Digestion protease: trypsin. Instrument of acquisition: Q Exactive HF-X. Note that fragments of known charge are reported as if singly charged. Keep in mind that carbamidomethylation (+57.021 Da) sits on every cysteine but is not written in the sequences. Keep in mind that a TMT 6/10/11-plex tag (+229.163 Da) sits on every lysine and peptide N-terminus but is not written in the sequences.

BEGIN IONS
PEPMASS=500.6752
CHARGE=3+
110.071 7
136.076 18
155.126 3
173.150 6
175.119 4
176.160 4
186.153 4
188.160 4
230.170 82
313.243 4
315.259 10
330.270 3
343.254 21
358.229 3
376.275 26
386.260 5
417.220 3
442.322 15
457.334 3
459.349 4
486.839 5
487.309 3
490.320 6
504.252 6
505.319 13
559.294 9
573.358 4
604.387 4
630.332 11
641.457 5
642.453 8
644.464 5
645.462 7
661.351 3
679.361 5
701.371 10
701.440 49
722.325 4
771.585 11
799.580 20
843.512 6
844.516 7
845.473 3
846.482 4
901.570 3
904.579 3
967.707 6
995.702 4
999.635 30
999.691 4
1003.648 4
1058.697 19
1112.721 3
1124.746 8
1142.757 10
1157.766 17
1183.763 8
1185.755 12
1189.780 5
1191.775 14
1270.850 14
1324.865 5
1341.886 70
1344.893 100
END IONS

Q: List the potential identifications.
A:
1. LVKPVEK, probability 99%

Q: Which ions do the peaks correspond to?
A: 230.170 (intact tag), 315.259 (a_1), 343.254 (b_1), 376.275 (y_1), 442.322 (b_2), 487.309 (y_2-H2O), 505.319 (y_2), 604.387 (y_3), 701.440 (y_4), 771.585 (a_3), 799.580 (b_3), 967.707 (a_5), 995.702 (b_5), 1058.697 (y_5), 1124.746 (b_6), 1157.766 (y_6)

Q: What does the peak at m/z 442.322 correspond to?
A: The identity of the m/z 442.322 peak is b_2: the first 2 residues (LV), charge 1+.